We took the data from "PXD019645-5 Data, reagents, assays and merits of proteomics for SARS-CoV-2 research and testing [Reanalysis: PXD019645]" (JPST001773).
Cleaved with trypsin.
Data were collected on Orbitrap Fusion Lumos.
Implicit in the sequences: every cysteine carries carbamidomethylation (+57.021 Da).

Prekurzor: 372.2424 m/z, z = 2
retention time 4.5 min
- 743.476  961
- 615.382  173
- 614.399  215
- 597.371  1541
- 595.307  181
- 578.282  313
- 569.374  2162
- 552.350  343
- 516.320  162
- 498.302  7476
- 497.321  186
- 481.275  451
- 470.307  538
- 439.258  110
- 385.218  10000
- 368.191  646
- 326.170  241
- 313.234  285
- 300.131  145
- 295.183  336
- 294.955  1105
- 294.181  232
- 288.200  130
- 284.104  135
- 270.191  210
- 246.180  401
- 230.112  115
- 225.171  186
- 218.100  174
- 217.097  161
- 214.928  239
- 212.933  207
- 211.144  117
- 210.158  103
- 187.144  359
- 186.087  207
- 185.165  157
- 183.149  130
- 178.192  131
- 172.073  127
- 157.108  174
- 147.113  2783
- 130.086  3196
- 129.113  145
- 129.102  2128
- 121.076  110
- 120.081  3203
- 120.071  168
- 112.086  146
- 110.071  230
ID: KGAQIVK, probability 75%
Neutral mass: 742.470 Da
Fragment annotation:
y1-H2O	129.102
y1-NH3	130.086
y1	147.113
y2	246.180
b4-NH3	368.191
b4	385.218
a5	470.307
b5-NH3	481.275
b5	498.302
a6	569.374
b6	597.371
y6	615.382
p	743.476